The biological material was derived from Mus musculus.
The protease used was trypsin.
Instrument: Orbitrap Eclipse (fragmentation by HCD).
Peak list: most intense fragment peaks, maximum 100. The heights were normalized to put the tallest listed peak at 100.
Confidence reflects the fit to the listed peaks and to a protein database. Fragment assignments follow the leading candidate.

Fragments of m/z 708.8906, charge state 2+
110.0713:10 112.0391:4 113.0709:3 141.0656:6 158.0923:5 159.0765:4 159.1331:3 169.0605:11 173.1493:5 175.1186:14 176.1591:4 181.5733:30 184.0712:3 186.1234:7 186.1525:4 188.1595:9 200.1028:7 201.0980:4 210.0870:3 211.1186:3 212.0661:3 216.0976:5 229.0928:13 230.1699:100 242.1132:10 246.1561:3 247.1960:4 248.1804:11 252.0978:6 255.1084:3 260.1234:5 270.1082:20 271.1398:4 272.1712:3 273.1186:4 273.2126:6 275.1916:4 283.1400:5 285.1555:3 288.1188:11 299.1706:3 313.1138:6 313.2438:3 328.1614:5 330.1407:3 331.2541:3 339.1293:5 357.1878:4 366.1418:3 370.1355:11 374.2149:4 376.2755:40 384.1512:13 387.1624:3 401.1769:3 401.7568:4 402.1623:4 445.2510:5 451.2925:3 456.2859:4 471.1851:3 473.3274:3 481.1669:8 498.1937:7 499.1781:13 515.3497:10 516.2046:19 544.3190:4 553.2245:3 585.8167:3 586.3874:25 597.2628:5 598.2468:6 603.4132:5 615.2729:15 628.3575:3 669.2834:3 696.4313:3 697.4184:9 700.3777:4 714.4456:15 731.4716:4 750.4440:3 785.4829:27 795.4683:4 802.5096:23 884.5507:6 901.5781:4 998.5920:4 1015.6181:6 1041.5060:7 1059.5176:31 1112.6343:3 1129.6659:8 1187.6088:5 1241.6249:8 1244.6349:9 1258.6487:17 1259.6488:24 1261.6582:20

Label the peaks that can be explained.
ion	m/z
a2	159.08
b2-H2O	169.06
cleaved tag	230.17
internal-GTN-H2O	255.11
a3	260.12
b3-H2O	270.11
internal-AQA	271.14
internal-GTN	273.12
internal-NVA	285.16
b3	288.12
internal-VAQ	299.17
internal-NNV	328.16
internal-TNN	330.14
y1	376.28
b4-H2O	384.15
internal-GTNN	387.16
y5++	401.76
b4	402.16
y6++	451.29
b5-H2O	498.19
b5-NH3	499.18
y2-NH3	515.35
b5	516.20
y3-NH3	586.39
b6-H2O	597.26
b6-NH3	598.25
y3	603.41
b6	615.27
b7-NH3	669.28
prec-NH3++	700.38
y4-NH3	714.45
y4	731.47
y5-NH3	785.48
y5	802.51
y6-NH3	884.55
y6	901.58
y7-NH3	998.59
y7	1015.62
b10	1041.51
y8-NH3	1112.63
y8	1129.67

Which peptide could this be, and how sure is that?
#1 [+42.0106]-SGTNNVAQARK[+229.1629], secure

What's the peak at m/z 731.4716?
m/z 731.4716 is due to y4, that is, the last 4 residues (QARK), charge 1+.

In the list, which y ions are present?
y1, y3, y4, y5, y6, y7 and y8.